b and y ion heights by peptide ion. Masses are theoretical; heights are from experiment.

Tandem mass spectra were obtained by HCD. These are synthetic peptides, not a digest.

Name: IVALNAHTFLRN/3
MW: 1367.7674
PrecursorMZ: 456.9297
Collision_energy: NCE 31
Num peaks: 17
133.0608 2 y1
213.1598 28 b2
284.1969 5 b3
289.1619 7 y2
394.2141 20 y6++
402.2459 6 y3
429.7327 14 y7++
486.7541 30 y8++
543.2961 26 y9++
549.3143 17 y4
578.8147 100 y10++
628.3489 37 y11++
650.3621 42 y5
787.4210 35 y6
858.4581 16 y7
972.5010 17 y8
1085.5851 3 y9

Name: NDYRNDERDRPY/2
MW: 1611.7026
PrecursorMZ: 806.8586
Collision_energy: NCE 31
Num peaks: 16
230.0771 2 b2
279.1339 13 y2
393.1405 2 b3
418.2065 1 y6++
435.2350 5 y3
610.7920 3 y9++
667.7952 20 b10++
692.3237 100 y10++
706.3631 5 y5
749.8371 1 y11++
778.3115 20 b6
835.4057 10 y6
907.3541 6 b7
950.4326 1 y7
1064.4756 2 y8
1178.4821 1 b9

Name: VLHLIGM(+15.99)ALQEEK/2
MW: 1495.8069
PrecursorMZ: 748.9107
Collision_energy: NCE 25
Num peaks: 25
147.1128 9 y1
213.1598 2 b2
276.1554 8 y2
350.2187 52 b3
405.1980 7 y3
463.3027 46 b4
533.2566 9 y4
546.8154 1 b10++
576.3868 35 b5
611.3367 9 b11++
633.4083 5 b6
642.8345 100 y11++
646.3406 5 y5
699.3765 11 y12++
780.4437 4 b7
851.4808 6 b8
864.4131 6 y7
921.4346 51 y8
964.5648 7 b9
1034.5187 43 y9
1092.6234 5 b10
1147.6028 26 y10
1221.6660 5 b11
1284.6616 4 y11
1350.7086 3 b12

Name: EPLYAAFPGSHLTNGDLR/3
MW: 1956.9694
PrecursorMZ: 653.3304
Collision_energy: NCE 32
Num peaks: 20
175.1190 14 y1
227.1026 5 b2
288.2030 100 y2
340.1867 3 b3
460.2514 3 y4
463.2462 2 y8++
503.2500 3 b4
506.7621 2 y9++
574.2944 3 y5
583.7993 48 y11++
645.3243 3 b6
657.3335 36 y12++
675.3420 8 y6
692.8521 9 y13++
728.3706 17 y14++
788.4261 9 y7
809.9023 5 y15++
925.4850 5 y8
1069.5385 5 y10
1166.5913 17 y11

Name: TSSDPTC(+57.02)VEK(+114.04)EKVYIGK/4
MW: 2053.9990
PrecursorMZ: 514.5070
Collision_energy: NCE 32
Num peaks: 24
147.1128 45 y1
189.0870 46 b2
204.1343 68 y2
317.2183 36 y3
391.1460 70 b4
480.2816 31 y4
488.1987 16 b5
489.5939 11 y11+++
523.2765 6 y12+++
539.8164 26 y8++
555.6274 82 y13+++
579.3501 16 y5
589.2464 10 b6
604.3377 58 y9++
653.8719 89 y10++
707.4450 13 y6
733.8872 100 y11++
749.2770 10 b7
784.4111 35 y12++
832.9374 39 y13++
836.4876 22 y7
890.4509 10 y14++
1078.6255 9 y8
1207.6681 14 y9

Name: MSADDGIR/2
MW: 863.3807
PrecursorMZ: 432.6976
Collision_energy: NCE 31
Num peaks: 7
175.1190 9 y1
219.0798 12 b2
345.2245 44 y3
460.2514 30 y4
575.2784 24 y5
646.3155 52 y6
733.3475 100 y7

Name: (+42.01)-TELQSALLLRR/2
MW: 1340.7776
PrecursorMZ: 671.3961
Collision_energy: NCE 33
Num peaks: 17
175.1190 88 y1
273.1081 34 b2
331.2201 9 y2
386.1922 59 b3
414.7743 12 y7++
444.3041 7 y3
478.8036 15 y8++
514.2507 10 b4
535.3456 100 y9++
557.3882 6 y4
599.8669 16 y10++
601.2828 6 b5
670.4722 10 y5
741.5094 12 y6
828.5414 27 y7
956.6000 19 y8
1167.6732 38 b10